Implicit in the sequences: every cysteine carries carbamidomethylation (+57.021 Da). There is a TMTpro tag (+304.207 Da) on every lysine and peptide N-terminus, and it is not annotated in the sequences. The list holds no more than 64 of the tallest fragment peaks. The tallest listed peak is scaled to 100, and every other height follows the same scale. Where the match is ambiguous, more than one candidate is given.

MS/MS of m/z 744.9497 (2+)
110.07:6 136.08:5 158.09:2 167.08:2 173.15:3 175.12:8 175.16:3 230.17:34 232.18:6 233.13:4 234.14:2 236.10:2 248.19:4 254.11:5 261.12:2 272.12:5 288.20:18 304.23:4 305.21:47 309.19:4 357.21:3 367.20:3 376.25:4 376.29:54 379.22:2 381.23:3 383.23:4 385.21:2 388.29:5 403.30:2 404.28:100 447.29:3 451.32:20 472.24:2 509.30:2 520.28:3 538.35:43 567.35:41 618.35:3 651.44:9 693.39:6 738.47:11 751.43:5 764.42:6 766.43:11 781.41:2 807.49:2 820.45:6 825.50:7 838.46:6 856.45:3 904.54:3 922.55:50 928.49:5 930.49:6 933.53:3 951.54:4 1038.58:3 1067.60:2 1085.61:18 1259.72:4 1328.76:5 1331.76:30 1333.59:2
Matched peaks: 451.32 -> y1 +K | 538.35 -> y2 +S | 651.44 -> y3 +L | 738.47 -> y4 +S | 825.50 -> y5 +S | 922.55 -> y6 +P | 1085.61 -> y7 +Y | 404.28 -> b1 +V | 567.35 -> b2 +Y | 751.43 -> b4 +PS | 838.46 -> b5 +S | 951.54 -> b6 +L | 1038.58 -> b7 +S | 807.49 -> y5-H2O | 904.54 -> y6-H2O | 1067.60 -> y7-H2O | 820.45 -> b5-H2O | 933.53 -> b6-H2O | 376.29 -> a1 | 233.13 -> int(YP-CO) | 254.11 -> int(PSS-H2O) | 261.12 -> int(YP) | 272.12 -> int(PSS) | 385.21 -> int(PSSL) | 472.24 -> int(PSSLS) | 136.08 -> imm(Y) | 305.21 -> whole tag
Hits:
* VYPSSLSK, probability 99%
Modified residues: only the fixed ones; Calculated mass: 1487.8845 Da; Error: +0.2 ppm; Explained intensity: 68%; Cleavages seen: 7 of 7; Taxon: Mus musculus; Observed mass: 1487.885 Da

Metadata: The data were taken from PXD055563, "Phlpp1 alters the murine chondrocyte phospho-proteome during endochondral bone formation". Species: Mus musculus. Experimental condition: material: chondrocytes; extract: total protein (unenriched); fraction: 04. The protease used was trypsin. What were the spectra measured on? Orbitrap Fusion Lumos.